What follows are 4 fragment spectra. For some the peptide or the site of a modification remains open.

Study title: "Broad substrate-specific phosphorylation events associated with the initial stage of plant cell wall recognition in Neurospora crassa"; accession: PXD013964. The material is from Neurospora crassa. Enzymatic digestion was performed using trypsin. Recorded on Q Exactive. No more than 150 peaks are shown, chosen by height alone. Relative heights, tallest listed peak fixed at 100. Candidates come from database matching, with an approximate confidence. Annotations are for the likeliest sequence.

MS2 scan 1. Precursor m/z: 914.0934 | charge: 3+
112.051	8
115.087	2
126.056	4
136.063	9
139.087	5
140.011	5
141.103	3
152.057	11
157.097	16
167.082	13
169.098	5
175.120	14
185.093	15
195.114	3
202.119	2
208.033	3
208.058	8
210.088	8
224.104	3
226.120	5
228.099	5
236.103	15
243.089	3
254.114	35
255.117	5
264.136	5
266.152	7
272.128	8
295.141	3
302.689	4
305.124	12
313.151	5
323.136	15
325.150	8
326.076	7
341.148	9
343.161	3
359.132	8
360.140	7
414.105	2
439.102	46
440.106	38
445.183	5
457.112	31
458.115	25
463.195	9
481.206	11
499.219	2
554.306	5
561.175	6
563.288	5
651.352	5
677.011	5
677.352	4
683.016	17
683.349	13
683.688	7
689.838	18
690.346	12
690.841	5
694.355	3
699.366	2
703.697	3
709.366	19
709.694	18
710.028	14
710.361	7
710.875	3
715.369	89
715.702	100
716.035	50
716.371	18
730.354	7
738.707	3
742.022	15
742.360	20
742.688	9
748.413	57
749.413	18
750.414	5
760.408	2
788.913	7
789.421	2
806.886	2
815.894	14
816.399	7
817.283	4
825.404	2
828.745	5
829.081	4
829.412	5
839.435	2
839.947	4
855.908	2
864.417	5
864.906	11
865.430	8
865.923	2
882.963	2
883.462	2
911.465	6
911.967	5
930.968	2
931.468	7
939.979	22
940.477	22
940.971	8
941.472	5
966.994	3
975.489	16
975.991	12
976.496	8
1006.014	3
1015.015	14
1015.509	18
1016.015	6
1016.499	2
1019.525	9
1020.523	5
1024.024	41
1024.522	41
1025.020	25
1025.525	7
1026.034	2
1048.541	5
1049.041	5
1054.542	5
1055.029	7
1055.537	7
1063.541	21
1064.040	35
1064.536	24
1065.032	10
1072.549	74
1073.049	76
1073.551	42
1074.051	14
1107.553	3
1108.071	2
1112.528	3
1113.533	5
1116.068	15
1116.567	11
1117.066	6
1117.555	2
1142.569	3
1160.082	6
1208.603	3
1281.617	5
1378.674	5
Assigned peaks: y1 175.120 | y6 554.306 | y7 651.352 | y8 748.413 | y11 1019.525 | y15^2 710.875 | y16^2 760.408 | y17^2 788.913 | y18^2 839.435 | y19^2 882.963 | y20^2 911.465 | y21^2 939.979 | y22^2 975.489 | y23^2 1024.024 | y24^2 1072.549 | y25^2 1116.068 | b3 326.076 | y21-18^2 930.968 | y21-17^2 931.468 | y22-17^2 966.994 | y23-18^2 1015.015 | y24-18^2 1063.541 | y24-17^2 1064.040 | b3-98 228.099 | b4-98 325.150 | b6-98 499.219 | internal PAG 226.120 | internal PPA 266.152 | internal PSSPPP 563.288 | y8 iso1 749.413 | y8 iso2 750.414 | y17^2 iso1 789.421 | y19^2 iso1 883.462 | y20^2 iso1 911.967 | y21^2 iso1 940.477 | y21^2 iso2 940.971 | y21^2 iso3 941.472 | y22^2 iso1 975.991 | y22^2 iso2 976.496 | y23-18^2 iso1 1015.509 | y23-18^2 iso2 1016.015 | y11 iso1 1020.523 | y23^2 iso1 1024.522 | y23^2 iso2 1025.020 | y23^2 iso3 1025.525 | y24-17^2 iso1 1064.536 | y24-17^2 iso2 1065.032 | y24^2 iso1 1073.049 | y24^2 iso2 1073.551 | y24^2 iso3 1074.051 | y25^2 iso1 1116.567 | y25^2 iso2 1117.066
Leading candidate: ASS(ph)PSSPPAGGSTGVSSARPSSPPPPGGAR - likely; alternatively AS(ph)SPSSPPAGGSTGVSSARPSSPPPPGGAR - long shot; alternatively ASSPS(ph)SPPAGGSTGVSSARPSSPPPPGGAR - long shot
The peaks do not settle the modification site.
Species: Neurospora crassa

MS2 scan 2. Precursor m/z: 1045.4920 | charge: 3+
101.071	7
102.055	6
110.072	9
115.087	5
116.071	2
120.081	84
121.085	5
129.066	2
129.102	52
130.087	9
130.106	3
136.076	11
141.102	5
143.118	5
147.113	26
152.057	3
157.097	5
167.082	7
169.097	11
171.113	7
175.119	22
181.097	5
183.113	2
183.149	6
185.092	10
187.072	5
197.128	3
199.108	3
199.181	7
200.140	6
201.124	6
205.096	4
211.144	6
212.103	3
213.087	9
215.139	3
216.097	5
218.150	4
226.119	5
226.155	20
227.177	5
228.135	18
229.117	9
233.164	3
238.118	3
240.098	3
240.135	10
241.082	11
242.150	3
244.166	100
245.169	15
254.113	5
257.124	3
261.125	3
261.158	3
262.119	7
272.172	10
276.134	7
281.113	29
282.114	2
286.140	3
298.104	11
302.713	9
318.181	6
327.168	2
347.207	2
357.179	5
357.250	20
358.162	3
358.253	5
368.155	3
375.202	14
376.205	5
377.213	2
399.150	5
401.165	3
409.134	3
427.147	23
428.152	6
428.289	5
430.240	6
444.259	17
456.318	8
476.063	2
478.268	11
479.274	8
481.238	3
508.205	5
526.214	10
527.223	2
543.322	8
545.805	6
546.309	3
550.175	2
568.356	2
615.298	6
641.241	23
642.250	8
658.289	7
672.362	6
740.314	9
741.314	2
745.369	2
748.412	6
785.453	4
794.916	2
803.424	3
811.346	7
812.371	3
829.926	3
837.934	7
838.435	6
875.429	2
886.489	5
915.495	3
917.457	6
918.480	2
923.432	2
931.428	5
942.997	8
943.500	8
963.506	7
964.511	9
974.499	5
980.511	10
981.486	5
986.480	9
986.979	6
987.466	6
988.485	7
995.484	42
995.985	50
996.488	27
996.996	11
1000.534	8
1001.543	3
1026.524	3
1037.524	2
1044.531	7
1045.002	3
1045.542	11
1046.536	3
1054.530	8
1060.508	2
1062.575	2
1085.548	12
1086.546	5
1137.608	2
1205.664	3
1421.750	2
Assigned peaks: y1 175.119 | y3 347.207 | y4 444.259 | y5 543.322 | y6 672.362 | y7 785.453 | y8 886.489 | y9 1000.534 | y10 1137.608 | y13 1421.750 | y15^2 803.424 | b6 658.289 | y15-17^2 794.916 | y16-98^2 837.934 | y18-98^2 942.997 | b10-98 1054.530 | imm(Q) 101.071 | imm(E) 102.055 | imm(H) 110.072 | y16-98^2 iso1 838.435 | y18-98^2 iso1 943.500 | y9 iso1 1001.543
Leading candidate: GNSRQDSLT(ph)IPLS(ph)PSVANHNTIEVPATR - toss-up; alternatively GNSRQDS(ph)LTIPLS(ph)PSVANHNTIEVPATR - toss-up
The peaks do not settle the modification site.

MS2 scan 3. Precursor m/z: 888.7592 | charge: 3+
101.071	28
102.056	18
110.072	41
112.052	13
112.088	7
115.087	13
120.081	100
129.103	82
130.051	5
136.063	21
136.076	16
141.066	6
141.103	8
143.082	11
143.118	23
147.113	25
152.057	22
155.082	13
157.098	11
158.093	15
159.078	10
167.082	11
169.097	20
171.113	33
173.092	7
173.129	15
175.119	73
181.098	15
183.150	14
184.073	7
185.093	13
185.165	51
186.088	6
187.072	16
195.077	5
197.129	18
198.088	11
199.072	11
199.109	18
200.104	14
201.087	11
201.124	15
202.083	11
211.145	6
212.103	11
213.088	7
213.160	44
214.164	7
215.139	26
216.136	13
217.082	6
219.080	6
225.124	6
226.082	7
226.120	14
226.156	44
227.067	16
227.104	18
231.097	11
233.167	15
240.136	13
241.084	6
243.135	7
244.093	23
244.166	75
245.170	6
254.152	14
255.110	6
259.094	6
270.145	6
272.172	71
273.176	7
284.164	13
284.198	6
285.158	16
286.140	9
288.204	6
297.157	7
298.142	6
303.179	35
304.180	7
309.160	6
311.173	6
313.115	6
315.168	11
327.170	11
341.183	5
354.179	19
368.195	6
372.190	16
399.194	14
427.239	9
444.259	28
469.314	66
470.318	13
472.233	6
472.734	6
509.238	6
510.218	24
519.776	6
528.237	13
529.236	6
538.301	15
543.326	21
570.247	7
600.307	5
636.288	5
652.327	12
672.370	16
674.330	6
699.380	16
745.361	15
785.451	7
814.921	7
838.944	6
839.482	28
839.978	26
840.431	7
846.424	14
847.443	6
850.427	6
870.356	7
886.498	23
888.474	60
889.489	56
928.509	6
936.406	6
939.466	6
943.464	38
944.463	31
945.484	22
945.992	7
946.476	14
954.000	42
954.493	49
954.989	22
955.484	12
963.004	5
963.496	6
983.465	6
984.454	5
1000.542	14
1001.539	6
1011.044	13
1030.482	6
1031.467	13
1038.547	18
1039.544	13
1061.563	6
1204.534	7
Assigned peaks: y1 147.113 | y2 244.166 | y4 469.314 | y9 1038.547 | y9^2 519.776 | b2 171.113 | b3 285.158 | b4 372.190 | b9 928.509 | y1-18 129.103 | y2-18 226.156 | y5-17^2 284.164 | y6-18^2 341.183 | b4-18 354.179 | a2 143.118 | imm(E) 102.056 | y2 iso1 245.170 | y4 iso1 470.318 | y9 iso1 1039.544
Leading candidate: VANSIVSKEPADM(ox)ST(ph)PELDDPKPK - toss-up; alternatively VANSIVS(ph)KEPADM(ox)STPELDDPKPK - long shot; alternatively VANSIVSKEPADM(ox)S(ph)TPELDDPKPK - long shot
The peaks do not settle the modification site.
Species: Neurospora crassa

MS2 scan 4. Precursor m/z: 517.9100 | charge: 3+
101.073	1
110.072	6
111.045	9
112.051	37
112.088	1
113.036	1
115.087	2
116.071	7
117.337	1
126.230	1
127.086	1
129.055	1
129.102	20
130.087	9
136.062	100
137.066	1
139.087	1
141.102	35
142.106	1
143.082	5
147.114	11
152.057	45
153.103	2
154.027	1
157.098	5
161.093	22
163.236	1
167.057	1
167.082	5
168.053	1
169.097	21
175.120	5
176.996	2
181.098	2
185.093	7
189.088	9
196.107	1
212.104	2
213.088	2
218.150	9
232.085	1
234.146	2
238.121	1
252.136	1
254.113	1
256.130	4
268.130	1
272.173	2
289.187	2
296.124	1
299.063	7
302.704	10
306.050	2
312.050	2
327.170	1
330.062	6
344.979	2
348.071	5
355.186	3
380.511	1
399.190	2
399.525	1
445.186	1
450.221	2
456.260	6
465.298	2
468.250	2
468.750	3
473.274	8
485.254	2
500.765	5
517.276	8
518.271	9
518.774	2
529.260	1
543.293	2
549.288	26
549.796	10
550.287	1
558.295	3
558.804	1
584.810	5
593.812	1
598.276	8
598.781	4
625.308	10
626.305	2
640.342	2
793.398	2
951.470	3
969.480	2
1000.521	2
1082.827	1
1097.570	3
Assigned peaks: y1 147.114 | y2 218.150 | y3 289.187 | y5 473.274 | y12^2 598.276 | b2 189.088 | y1-18 129.102 | y1-17 130.087 | y11-98 1000.521 | y11-98^2 500.765 | y12-98 1097.570 | y12-98^2 549.288 | y13-98^2 584.810 | b3-18 268.130 | a2 161.093 | parent-98^3 485.254 | internal SPA-18 238.121 | internal SPA 256.130 | internal PSAA 327.170 | imm(R-17) 112.088 | y12^2 iso1 598.781
Leading candidate: TSPAPSSGRAS(ph)PSAAK - likely; alternatively TSPAPS(ph)SGRASPSAAK - long shot; alternatively TSPAPSS(ph)GRASPSAAK - long shot
The peaks do not settle the modification site.
Species: Neurospora crassa